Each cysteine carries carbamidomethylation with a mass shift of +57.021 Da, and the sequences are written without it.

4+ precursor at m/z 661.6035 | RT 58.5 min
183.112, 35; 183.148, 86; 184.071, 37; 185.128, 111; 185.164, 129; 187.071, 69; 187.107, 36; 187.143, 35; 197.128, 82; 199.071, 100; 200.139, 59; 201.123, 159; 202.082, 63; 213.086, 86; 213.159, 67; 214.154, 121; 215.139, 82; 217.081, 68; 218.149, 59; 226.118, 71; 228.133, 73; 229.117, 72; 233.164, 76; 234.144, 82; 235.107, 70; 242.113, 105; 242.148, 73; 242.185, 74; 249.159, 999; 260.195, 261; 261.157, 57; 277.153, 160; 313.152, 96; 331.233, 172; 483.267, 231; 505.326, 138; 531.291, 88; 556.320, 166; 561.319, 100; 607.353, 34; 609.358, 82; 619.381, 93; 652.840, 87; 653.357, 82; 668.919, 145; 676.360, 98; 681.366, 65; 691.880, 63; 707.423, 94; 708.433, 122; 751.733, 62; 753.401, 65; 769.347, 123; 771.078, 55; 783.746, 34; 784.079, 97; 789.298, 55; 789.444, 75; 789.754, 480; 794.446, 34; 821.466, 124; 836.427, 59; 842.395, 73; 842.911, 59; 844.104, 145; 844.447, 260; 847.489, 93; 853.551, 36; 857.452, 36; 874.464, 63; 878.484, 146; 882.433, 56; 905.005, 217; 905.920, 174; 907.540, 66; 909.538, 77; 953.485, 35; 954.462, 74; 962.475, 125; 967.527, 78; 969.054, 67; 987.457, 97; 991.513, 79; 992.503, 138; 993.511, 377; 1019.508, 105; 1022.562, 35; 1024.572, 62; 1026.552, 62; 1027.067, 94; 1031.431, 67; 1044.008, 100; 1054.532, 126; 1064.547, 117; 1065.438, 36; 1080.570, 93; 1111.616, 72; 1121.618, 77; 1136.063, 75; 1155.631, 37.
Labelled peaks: 260.195 (y2) | 331.233 (y3) | 853.551 (y8) | 505.326 (y9^2+) | 619.381 (y11^2+) | 668.919 (y12^2+) | 847.489 (y15^2+) | 905.005 (y16^2+) | 969.054 (y17^2+) | 1026.552 (y18^2+) | 751.733 (y20^3+) | 1155.631 (y21^2+) | 789.754 (y22^3+) | 844.104 (y23^3+) | 277.153 (b2) | 1065.438 (b10) | 1044.008 (b19^2+) | 242.185 (y2-18) | 214.154 (y4-17^2+) | 249.159 (a2) | 184.071 (GGS-18 internal) | 202.082 (GGS internal)
Peptide call: LYGGSNDKDDLEVIDRPAQLLALK [0.99]
Modified residues: none
Calculated monoisotopic mass: 2642.3915 Da
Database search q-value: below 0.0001

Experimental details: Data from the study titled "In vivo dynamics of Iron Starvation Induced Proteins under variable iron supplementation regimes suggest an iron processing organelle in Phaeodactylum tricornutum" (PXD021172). Organism(s): Phaeodactylum tricornutum. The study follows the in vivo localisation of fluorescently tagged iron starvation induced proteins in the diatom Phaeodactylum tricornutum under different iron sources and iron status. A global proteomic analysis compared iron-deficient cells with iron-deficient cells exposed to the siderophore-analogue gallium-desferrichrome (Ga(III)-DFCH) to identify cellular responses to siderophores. Experimental condition: material: cells. Digested with trypsin. Acquisition was done on Q Exactive Plus.